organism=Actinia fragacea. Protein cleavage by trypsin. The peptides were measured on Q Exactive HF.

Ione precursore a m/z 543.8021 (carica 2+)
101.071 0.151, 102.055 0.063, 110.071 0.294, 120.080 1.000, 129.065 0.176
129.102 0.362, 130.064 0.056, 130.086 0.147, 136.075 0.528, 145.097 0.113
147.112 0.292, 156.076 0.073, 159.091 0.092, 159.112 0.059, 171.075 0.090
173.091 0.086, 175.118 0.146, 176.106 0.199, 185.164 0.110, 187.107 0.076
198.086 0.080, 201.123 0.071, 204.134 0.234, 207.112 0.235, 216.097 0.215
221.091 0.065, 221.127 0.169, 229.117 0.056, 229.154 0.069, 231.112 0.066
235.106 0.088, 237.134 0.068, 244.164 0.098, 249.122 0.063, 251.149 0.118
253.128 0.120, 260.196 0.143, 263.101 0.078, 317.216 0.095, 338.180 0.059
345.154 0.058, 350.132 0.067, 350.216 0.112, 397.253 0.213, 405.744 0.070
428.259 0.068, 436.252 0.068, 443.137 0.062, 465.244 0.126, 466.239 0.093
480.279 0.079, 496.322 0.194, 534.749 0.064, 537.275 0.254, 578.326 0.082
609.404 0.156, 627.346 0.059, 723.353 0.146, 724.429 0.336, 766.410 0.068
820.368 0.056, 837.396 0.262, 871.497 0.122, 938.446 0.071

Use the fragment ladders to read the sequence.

Precursor neutral mass is 1085.590 Da (m/z 543.8021, charge state 2+).

y series read C-terminus first; origin at water plus a proton (19.018):
y1 147.112: +128.094 = K
y2 260.196: +113.084 = L/I
y3 397.253: +137.057 = H
y4 496.322: +99.069 = V
y5 609.404: +113.082 = L/I
y6 724.429: +115.025 = D
y7 871.497: +147.068 = F
Last y ion to MH+: 215.10 = tentatively N + T, or Q + S, order unknown

The b ladder begins at 1.007 (a proton) and is read from the N-terminus:
b(n) 129.065: +128.058 = tentatively Q, or A + G, order unknown
b(n) 216.097: +87.032 = S

So far the sequence reads [128.058 Da]SFDLVHLK, with masses in place of the unread parts. Each L may be isoleucine.

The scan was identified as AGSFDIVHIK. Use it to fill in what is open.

AG accounts for the 128.058 gap (calc. 128.059).
The whole peptide comes to 1085.587 Da, against 1085.590 measured.

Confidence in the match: near certain
Assignments: 120.080 is F immonium, 129.102 is y1-18, 724.429 is y6, 110.071 is H immonium, 147.112 is y1, 216.097 is b3, 397.253 is y3, 496.322 is y4, 129.065 is b2, 609.404 is y5, 101.071 is a2, 130.086 is y1-17, 260.196 is y2, 465.244 is int DIVH, 871.497 is y7, 350.216 is int IVH, 198.086 is b3-18, 436.252 is y7^2, 350.132 is int SFD, 345.154 is b4-18